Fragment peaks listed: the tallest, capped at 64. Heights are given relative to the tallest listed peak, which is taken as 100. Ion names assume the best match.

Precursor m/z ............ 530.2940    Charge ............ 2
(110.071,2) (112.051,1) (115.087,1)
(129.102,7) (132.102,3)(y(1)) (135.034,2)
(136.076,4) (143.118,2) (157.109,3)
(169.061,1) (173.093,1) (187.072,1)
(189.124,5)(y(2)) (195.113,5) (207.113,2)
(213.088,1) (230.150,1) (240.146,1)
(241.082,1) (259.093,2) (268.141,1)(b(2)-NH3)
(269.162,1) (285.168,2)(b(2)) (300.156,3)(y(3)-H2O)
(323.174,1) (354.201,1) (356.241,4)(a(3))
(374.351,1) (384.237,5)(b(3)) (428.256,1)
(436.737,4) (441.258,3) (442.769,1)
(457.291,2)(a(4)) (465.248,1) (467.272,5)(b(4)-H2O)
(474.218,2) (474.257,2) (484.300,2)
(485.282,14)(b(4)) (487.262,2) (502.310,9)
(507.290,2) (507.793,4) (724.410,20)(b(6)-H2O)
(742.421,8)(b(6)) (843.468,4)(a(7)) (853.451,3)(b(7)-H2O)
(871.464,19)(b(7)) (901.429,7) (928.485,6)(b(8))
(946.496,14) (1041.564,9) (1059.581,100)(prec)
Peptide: RQVTKEEGL
Match confidence: 0.99
Alternative assignments: none
Modifications: none | Monoisotopic mass: 1058.5720 Da | Error: +1.3 ppm | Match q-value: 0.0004 | Protein: GTP-binding protein Rit1 (RIT1, Q92963) | Protein positions: 142-150 | Observed mass: 1058.573 Da

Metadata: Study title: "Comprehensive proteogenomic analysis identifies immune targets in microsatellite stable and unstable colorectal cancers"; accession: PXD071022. This sample is of Homo sapiens origin. HLA class I immunopeptidomics of primary colorectal tumours was combined with matched RNA-seq. The aim was to find tumour-associated and aberrantly expressed tumour-specific antigens, and to test whether microsatellite-stable tumours are antigen poor compared with microsatellite-unstable ones. Each tumour gave one immunoprecipitation, injected twice. Sample details: material: primary tumor tissue (colon); clinical group: mucinous adenocarcinoma; extract: HLA class I peptides (W6/32 immunoprecipitation). Note that the peptides were measured with no protease digestion. Analysis was carried out on Orbitrap Ascend.